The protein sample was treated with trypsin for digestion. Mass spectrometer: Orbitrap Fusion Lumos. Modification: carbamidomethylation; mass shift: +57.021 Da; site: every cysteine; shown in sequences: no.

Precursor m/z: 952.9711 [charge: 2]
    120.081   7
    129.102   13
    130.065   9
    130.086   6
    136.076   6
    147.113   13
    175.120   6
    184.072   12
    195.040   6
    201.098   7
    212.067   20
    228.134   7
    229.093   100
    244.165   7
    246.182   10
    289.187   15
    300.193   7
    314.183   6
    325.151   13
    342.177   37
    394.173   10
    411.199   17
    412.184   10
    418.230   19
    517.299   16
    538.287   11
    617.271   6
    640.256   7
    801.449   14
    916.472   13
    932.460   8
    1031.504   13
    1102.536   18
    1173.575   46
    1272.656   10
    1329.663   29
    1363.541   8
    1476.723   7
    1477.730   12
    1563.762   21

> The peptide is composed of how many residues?
It has 19 residues.

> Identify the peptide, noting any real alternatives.
NNISFGVAADDNGIVEAAK [99%]

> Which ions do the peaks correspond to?
229.093 b2 | 1173.575 y12 | 342.177 b3 | 1329.663 y14 | 1563.762 y16 | 212.067 b2-NH3 | 418.230 y4 | 1102.536 y11 | 411.199 b4-H2O | 517.299 y5 | 289.187 y3 | 801.449 y8 | 916.472 y9 | 129.102 y1-H2O | 147.113 y1 | 1031.504 y10 | 325.151 b3-NH3 | 1477.730 y15 isotope | 412.184 b4-NH3 | 1272.656 y13 | 120.081 F immonium | 228.134 int(NI) | 1476.723 y15 | 201.098 a2 | 130.086 y1-NH3 | 314.183 a3

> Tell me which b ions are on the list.
b2 and b3.

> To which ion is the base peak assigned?
Peak m/z 229.093 -> b2: the first 2 residues (NN), charge 1+.

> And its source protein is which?
Antibiotic ABC transporter ATP-binding protein (CTM58_07470, A0A2M8TVD2), residues 475 to 493; number of other genes with the same peptide: 10.

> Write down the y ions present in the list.
y1, y3, y4, y5, y8, y9, y10, y11, y12, y13, y14, y15 and y16.